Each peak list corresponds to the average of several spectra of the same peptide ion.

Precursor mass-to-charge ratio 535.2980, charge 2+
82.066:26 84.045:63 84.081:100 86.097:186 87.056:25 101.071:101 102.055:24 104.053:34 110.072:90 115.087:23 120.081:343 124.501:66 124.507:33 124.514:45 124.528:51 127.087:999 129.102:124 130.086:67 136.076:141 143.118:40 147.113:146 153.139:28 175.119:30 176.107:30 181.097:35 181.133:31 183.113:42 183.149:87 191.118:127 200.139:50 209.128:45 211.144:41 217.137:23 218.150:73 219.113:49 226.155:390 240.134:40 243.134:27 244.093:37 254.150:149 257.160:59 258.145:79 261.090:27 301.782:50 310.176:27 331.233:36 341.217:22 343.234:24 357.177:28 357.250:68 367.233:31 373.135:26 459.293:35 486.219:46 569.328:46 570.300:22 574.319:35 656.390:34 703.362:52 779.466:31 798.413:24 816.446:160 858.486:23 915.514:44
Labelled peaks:
y1: 147.113
y2: 218.150
y3: 331.233
y4: 459.293
y5: 574.319
y6: 703.362
y7: 816.446
y8: 915.514
b2: 254.150
b3: 367.233
y1-H2O: 129.102
y1-NH3: 130.086
y2-H2O: 200.139
a1: 127.087
a2: 226.155
int LE: 243.134
int DQ: 244.093
int DQL: 357.177
int EDQ: 373.135
int LEDQ: 486.219
imm. E-H2O: 84.045
imm. K-NH3: 84.081
imm. L/I: 86.097
imm. Q: 101.071
imm. E: 102.055
Possible peptides:
1. [Carbamidomethyl]-PVLEDQLAK	confident
PTMs: carbamidomethylation on the N-terminus
Monoisotopic mass: 1068.5815 Da
Matched intensity: 59%
Bonds covered: 8 of 8
Order not shown by the fragments: none

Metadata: The sample was obtained from Escherichia coli. Fragmentation mode: HCD.